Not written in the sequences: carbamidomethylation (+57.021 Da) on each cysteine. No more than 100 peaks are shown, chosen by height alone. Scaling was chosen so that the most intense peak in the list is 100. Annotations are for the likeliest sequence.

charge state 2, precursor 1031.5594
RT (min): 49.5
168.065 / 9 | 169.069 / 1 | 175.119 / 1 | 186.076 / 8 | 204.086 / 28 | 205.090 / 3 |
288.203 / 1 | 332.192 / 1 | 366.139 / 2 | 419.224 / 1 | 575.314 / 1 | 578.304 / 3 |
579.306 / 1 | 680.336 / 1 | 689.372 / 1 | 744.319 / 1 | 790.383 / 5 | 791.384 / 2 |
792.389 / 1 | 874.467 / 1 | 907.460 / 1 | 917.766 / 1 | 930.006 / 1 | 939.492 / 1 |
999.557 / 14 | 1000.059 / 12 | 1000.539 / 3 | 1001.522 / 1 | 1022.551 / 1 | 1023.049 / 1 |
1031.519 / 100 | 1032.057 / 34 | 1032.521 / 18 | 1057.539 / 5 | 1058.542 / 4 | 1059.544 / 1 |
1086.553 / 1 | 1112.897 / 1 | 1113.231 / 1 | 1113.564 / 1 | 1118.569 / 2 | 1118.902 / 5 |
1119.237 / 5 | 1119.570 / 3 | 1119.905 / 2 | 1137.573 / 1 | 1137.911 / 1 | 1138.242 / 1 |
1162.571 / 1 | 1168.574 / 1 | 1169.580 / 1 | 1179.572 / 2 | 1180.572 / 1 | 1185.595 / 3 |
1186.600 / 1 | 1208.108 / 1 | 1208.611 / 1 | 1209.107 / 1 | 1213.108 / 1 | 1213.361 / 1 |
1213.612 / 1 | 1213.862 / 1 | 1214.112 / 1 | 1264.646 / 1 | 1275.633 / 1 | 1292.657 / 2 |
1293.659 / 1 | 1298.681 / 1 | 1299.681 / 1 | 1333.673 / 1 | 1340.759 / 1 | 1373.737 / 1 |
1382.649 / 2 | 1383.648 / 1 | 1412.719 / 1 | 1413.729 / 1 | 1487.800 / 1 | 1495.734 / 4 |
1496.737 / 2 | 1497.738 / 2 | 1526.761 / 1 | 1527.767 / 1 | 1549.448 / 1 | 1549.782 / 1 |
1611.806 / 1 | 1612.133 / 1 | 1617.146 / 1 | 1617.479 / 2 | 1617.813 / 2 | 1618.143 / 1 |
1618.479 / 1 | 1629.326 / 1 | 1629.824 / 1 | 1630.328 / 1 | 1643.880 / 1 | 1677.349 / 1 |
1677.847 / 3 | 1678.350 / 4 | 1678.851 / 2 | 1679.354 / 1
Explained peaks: y4 = 332.192; y5 = 419.224; y7 = 575.314; b7 = 689.372; y18++ = 874.467; b20++ = 930.006; p-CH4SO++ = 999.557; p-CH4SO++ 13C = 1000.059; p-H2O++ = 1022.551; p-H2O++ 13C = 1023.049; b14 = 1340.759; y15 = 1373.737; b15 = 1487.800; b16-NH3 = 1527.767; b17 = 1643.880
Call: GVTGAFRPGVLTALM(ox)GVSGAGK (confidence 0.90)
Modifications: oxidation on M15 | Precursor error: +0.1 ppm | Bonds covered: 7 of 21 | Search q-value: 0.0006 | Precursor neutral mass: 2061.104 Da

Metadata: Sample species: Arabidopsis thaliana. MIK2-HA immunopurified from 35S::MIK2-HA seedlings with anti-HA agarose, SDS-PAGE gel band in-gel trypsin digestion; nano-LC C18 60-min gradient, Orbitrap Fusion Lumos DDA with HCD-product-dependent EThcD for glycopeptides. Conditions of this sample: material: seedlings, MIK2-HA gel band; genotype: 35S::MIK2-HA overexpression; time: 2 weeks; medium: 1/2 MS plates; extract: anti-HA immunoprecipitation, in-gel trypsin digest. The enzyme used for digestion was trypsin. Run on Orbitrap Fusion Lumos, fragmented with HCD.